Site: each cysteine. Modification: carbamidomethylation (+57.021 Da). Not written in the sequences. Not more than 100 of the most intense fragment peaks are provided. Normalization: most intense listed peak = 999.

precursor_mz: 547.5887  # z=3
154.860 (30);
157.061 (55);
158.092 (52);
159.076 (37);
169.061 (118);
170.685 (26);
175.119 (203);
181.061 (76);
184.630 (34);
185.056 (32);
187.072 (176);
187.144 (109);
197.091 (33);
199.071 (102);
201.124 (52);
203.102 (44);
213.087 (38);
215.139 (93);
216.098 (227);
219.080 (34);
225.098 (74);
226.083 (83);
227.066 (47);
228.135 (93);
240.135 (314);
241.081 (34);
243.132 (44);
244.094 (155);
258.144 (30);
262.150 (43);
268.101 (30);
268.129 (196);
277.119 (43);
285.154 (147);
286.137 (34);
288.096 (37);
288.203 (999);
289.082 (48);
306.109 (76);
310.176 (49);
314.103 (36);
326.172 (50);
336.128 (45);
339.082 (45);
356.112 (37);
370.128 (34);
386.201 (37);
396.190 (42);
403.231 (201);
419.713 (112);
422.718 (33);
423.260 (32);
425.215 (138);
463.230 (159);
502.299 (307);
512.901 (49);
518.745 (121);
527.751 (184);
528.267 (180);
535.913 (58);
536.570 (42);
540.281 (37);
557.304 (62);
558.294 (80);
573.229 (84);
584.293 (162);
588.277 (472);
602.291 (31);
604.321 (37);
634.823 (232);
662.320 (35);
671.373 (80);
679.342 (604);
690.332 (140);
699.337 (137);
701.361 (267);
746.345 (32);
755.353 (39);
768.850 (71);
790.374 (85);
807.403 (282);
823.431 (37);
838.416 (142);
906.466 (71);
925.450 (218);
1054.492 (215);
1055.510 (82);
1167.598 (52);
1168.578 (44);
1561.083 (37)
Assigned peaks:
ion	m/z
y4	588.277
y5	701.361
y10^2	634.823
a2	216.098
y7	925.450
y8	1054.492
y1	175.119
y8^2	527.751
y9^2	584.293
y7^2	463.230
b2	244.094
y6	838.416
y11-18^2	690.332
y3	425.215
y11^2	699.337
y8-18^2	518.745
y6^2	419.713
b2-18	226.083
y1-17	158.092
b2-17	227.066
y2	262.150
y12-17^2	755.353
b3-17	356.112
Sequence: NEETLESHIYYSR
Chance of being right: 99%
Mods: none; Molecular formula: C71H105N19O26; Organism: Aquifex aeolicus; Residues whose order the peaks leave open: N1-E2

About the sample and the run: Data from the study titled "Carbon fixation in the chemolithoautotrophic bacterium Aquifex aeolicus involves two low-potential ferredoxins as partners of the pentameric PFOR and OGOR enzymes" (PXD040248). The sample material stems from Aquifex aeolicus. Sample conditions: strain: VF5; material: cells; medium: SME mineral medium with thiosulfate under H2/CO2; time: late exponential phase; extract: total protein extract (5% SDS), S-Trap digestion. Enzymatic digestion was performed using trypsin. The measurements used Q Exactive as the mass spectrometer and HCD for fragmentation.